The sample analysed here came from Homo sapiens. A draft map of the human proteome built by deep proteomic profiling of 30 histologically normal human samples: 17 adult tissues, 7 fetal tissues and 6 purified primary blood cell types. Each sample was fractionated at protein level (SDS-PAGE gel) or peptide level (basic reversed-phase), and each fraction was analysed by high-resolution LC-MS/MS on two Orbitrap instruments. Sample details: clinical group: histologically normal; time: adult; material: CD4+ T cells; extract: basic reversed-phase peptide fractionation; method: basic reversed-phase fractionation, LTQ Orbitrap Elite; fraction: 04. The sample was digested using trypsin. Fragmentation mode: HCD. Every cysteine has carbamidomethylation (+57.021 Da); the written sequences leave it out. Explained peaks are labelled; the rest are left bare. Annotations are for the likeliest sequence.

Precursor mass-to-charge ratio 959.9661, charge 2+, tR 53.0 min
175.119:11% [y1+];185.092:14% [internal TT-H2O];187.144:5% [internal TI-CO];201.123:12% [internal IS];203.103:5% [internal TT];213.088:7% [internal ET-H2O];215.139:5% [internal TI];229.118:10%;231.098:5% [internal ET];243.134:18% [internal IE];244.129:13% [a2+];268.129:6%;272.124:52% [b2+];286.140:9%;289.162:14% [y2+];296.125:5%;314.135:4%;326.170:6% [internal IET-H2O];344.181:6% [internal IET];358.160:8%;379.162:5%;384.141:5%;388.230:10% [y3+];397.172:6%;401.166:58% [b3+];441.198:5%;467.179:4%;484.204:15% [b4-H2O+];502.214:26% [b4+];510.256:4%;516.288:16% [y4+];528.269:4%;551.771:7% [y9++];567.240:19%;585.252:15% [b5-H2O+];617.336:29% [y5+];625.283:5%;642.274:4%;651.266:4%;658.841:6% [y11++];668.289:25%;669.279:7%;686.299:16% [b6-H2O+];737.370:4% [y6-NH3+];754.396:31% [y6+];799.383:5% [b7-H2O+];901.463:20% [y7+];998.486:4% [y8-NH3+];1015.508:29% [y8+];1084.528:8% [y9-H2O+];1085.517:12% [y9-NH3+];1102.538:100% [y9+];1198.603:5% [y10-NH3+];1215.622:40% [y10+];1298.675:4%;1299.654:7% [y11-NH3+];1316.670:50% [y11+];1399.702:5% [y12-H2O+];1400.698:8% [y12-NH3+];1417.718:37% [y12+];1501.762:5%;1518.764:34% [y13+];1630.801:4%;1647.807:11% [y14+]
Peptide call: [Carbamyl]-DIETTTISNFHTQVNR (confidence 0.99)
PTMs: carbamylation on the N-terminus | Mass error: -0.2 ppm | Bond coverage: 14 of 15 | Taxon: Homo sapiens | Neutral mass: 1917.918 Da | Order not fixed by the main ion series: D1-I2